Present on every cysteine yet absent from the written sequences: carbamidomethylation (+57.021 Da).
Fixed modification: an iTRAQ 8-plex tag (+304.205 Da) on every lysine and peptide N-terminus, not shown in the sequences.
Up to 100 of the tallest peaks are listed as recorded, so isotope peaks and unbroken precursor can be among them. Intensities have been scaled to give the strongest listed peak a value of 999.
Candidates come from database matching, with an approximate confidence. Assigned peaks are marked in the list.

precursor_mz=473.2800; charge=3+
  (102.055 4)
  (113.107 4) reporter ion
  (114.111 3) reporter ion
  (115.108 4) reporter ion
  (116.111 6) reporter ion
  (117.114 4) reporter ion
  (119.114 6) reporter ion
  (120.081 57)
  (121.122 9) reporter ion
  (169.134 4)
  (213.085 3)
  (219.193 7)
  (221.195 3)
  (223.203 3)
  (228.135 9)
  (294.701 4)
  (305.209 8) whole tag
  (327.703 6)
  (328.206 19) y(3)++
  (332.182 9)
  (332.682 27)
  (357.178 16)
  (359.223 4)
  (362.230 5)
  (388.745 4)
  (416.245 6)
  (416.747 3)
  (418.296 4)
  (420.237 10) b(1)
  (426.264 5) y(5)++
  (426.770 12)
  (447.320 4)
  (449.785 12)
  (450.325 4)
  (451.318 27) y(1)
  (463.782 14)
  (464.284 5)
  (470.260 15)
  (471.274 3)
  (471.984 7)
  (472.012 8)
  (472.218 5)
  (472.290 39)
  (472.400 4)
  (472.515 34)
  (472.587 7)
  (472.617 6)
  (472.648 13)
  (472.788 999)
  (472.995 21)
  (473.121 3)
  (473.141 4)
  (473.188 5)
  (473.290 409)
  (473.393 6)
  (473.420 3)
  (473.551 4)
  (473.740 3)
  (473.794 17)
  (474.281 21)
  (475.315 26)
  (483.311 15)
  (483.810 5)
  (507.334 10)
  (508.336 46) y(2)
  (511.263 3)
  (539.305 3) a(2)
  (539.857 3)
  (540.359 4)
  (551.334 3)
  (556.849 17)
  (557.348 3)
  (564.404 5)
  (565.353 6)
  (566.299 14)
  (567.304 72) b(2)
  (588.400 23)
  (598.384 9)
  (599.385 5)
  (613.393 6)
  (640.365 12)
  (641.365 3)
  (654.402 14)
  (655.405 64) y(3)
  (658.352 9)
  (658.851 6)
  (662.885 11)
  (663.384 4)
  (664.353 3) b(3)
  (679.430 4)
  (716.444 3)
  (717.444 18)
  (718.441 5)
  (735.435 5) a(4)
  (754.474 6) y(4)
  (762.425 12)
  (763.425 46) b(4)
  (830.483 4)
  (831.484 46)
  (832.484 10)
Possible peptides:
* DFPVFGK [0.99]
Mods: only the fixed ones | Theoretical neutral mass: 1416.8227 Da | Mass error: -3.2 ppm | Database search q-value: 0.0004 | Residues whose order the peaks leave open: none

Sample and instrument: The sample was sourced from Phaeodactylum tricornutum. enzyme=trypsin. Instrument used: LTQ Orbitrap Velos.